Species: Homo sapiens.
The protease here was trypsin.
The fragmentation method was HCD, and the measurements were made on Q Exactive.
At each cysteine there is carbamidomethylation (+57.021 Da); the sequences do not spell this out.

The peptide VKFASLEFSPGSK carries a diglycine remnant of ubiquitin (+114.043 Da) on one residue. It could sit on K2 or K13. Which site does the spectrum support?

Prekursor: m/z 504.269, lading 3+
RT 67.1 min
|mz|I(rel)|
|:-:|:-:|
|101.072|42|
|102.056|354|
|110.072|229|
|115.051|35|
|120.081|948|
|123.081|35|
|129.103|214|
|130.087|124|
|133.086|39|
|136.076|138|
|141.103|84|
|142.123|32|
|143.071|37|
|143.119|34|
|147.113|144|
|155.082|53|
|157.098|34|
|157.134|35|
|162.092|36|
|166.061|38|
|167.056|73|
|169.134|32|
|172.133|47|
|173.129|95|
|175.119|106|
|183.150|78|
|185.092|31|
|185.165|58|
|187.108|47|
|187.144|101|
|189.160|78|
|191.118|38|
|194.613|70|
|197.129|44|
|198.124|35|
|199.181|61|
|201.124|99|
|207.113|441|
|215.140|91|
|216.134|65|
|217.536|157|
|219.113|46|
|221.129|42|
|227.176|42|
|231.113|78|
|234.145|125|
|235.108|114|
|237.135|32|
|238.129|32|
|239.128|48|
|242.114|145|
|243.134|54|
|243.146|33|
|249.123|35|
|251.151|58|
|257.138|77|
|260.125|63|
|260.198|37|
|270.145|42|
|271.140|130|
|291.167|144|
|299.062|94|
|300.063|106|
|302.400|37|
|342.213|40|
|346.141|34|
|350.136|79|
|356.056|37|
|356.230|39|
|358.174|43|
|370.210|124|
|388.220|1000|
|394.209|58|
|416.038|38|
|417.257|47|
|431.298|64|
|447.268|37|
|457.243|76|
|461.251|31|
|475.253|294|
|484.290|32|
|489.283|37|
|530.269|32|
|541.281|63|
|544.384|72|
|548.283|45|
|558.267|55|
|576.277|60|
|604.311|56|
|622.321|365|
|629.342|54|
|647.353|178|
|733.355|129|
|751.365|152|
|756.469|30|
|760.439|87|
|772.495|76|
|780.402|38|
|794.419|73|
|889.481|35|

The site is K2, that is, VK[GG]FASLEFSPGSK. y5 at 475.253, y6 at 622.321 and b5 at 647.353: consistent with K2, not with K13.

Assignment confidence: 0.99
Fragment assignments: [(102.056, "imm(E)"), (120.081, "imm(F)"), (129.103, "y1-18"), (130.087, "y1-17"), (147.113, "y1"), (155.082, "internal-PG"), (157.098, "internal-SP-28"), (173.129, "internal-SL-28"), (185.092, "internal-SP"), (191.118, "internal-FA-28"), (194.613, "y4(2+)"), (201.124, "internal-SL"), (207.113, "internal-FS-28"), (215.140, "internal-LE-28"), (216.134, "y2-18"), (219.113, "internal-FA"), (234.145, "y2"), (235.108, "internal-FS"), (238.129, "y5(2+)"), (242.114, "internal-SPG"), (243.134, "internal-LE"), (291.167, "y3"), (342.213, "b2"), (370.210, "y4-18"), (388.220, "y4"), (457.243, "y5-18"), (461.251, "internal-K[GG]FA"), (475.253, "y5"), (489.283, "b3"), (548.283, "internal-K[GG]FAS"), (604.311, "y6-18"), (622.321, "y6"), (629.342, "b5-18"), (647.353, "b5"), (733.355, "y7-18"), (751.365, "y7"), (760.439, "b6"), (889.481, "b7")]